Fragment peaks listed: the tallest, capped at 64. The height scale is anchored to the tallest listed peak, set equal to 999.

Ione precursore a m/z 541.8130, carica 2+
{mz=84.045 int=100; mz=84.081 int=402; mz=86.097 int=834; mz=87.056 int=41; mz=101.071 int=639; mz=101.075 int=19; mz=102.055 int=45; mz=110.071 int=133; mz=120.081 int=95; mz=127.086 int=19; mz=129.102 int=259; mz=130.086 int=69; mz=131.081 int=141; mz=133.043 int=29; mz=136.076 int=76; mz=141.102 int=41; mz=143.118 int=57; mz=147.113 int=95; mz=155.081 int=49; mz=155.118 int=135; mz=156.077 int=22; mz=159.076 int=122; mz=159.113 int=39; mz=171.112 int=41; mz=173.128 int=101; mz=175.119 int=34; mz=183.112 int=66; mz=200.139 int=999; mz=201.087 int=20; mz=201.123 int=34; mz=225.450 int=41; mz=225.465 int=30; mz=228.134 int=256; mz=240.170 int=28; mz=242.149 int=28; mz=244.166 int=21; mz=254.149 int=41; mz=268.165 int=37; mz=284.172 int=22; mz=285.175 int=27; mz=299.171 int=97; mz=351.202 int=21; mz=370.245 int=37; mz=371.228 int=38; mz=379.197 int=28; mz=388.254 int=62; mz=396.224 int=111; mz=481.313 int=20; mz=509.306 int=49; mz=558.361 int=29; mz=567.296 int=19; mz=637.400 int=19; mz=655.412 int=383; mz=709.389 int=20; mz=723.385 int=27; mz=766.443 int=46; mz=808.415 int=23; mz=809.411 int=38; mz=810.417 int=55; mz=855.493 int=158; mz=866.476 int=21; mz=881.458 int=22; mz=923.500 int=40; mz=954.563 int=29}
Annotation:
84.045  immonium E-H2O
84.081  immonium K-NH3
86.097  immonium L/I
101.071  a1
102.055  immonium E
127.086  internal PG-CO
129.102  y1-H2O
130.086  y1-NH3
143.118  internal VA-CO
147.113  y1
155.081  internal PG
171.112  internal VA
200.139  a2
201.087  internal AE
228.134  b2
242.149  internal IQ
268.165  internal PGI
299.171  b3
370.245  y3-H2O
371.228  y3-NH3
388.254  y3
396.224  internal PGIQ
509.306  internal PGIQL
558.361  y5
655.412  y6
766.443  y7-H2O
855.493  y8
954.563  y9
Peptide: [Carbamidomethyl]-AVAEPGIQLK - 90%
PTMs: carbamidomethylation on the N-terminus
Elemental formula: C48H83N13O15
Calculated monoisotopic mass: 1081.6132 Da
Precursor mass error: -1.6 ppm
Backbone bonds with an ion: 7 of 9
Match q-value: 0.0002
Observed mass: 1081.611 Da

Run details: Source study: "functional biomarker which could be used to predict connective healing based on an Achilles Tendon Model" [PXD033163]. Sample species: Homo sapiens. Sample details: material: Achilles tendon biopsy; clinical group: acute Achilles tendon rupture; method: C18 nanoLC, Q Exactive HF, data-dependent HCD. The protease used was trypsin. The technique used to fragment the peptides was HCD.